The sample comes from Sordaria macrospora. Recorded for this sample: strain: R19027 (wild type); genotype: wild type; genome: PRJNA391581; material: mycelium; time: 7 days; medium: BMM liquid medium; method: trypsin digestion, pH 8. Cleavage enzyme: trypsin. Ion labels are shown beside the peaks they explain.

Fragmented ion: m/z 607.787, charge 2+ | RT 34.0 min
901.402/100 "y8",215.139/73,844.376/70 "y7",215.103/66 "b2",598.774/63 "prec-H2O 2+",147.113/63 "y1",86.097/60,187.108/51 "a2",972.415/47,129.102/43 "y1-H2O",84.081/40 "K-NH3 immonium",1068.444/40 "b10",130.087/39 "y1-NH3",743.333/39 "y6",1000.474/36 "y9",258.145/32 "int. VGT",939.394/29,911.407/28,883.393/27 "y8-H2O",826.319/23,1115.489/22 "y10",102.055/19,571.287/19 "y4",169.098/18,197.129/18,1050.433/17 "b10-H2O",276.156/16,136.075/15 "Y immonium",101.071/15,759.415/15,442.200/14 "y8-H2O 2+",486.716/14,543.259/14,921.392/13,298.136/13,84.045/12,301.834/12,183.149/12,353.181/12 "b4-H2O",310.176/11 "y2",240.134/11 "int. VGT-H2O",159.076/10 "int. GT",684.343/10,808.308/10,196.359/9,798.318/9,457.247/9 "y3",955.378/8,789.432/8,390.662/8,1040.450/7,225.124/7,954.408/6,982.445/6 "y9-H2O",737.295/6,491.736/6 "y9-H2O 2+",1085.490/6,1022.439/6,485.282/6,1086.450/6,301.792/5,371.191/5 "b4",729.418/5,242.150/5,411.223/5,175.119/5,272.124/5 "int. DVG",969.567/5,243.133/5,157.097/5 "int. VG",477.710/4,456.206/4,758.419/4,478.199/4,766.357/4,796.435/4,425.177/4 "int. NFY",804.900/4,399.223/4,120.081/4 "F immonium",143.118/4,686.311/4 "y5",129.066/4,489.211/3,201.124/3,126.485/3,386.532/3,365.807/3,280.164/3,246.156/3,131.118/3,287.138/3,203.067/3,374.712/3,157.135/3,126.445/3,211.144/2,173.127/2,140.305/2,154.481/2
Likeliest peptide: VDVGTGDNFYK 99%
Modified residues: none
Chemical formula: C54H79N13O19
Matched intensity: 57%
Protein: S-formylglutathione hydrolase (SMACR_02251, A0A8S8ZJR2)
Neutral mass: 1213.559 Da
Termini: one end was not made by the enzyme